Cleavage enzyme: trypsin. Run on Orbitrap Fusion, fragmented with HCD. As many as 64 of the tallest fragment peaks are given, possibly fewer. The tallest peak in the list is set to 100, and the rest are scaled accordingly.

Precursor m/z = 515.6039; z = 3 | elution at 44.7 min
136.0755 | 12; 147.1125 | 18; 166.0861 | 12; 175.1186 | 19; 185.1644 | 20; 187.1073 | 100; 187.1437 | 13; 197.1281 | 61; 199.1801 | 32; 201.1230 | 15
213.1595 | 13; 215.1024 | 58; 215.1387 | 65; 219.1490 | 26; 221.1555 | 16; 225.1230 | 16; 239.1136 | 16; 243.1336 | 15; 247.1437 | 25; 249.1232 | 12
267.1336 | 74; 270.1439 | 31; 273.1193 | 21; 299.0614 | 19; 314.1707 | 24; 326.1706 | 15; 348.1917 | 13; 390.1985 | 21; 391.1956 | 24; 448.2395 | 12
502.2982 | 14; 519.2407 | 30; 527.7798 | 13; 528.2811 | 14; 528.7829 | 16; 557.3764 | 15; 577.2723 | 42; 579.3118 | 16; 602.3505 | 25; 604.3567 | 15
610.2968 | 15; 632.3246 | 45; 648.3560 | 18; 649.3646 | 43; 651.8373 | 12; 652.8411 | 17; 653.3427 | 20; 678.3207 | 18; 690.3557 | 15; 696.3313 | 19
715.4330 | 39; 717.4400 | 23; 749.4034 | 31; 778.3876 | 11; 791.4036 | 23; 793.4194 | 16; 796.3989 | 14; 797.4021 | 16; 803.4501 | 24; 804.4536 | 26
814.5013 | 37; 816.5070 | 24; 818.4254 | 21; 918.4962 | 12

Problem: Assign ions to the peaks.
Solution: y(1)+ at 147.1125; y(4)+ at 519.2407; y(5)+ at 632.3246; y(7)+ at 818.4254; y(9)++ at 527.7798; y(11)++ at 651.8373; b(2)+ at 243.1336; b(3)+ at 390.1985; b(2)-H2O+ at 225.1230; b(5)-H2O+ at 610.2968; b(7)-H2O+ at 796.3989; b(8)-H2O++ at 448.2395; a(2)+ at 215.1387; y(9)++ isotope at 528.2811; y(9)++ 2nd isotope at 528.7829

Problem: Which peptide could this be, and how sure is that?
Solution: ELFTHVSVLENEK (prob. 0.99)
Probably co-isolated: DVVLVDAGLK, 2+, precursor 514.80. Ions: b(2)+ at 215.1024; b(3)+ at 314.1707; y(6)+ at 602.3505; y(7)+ at 715.4330; y(8)+ at 814.5013